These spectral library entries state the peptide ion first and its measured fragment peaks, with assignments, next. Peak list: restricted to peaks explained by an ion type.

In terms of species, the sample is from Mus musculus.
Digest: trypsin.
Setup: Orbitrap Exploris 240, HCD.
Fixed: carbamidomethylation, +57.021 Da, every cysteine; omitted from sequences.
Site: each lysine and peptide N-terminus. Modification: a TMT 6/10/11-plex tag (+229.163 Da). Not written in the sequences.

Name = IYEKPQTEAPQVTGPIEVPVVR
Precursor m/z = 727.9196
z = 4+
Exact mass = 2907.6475
m/e	Relative intensity	assignment
136.076	108	Imm-Y
175.119	163	y1
183.149	323	internal PI-CO
211.144	151	internal PI
226.119	297	internal PQ
230.170	395	whole tag
454.782	104	y8++
470.308	374	y4
496.813	340	b4++
569.377	265	y5
600.853	111	b6-NH3++
609.368	192	b6++
659.893	115	b7++
698.419	431	y6
724.413	809	b8++
759.931	999	b9++
811.503	171	y7
872.487	442	b11++
908.557	403	y8
965.578	342	y9
1066.625	295	y10
P(correct): 0.99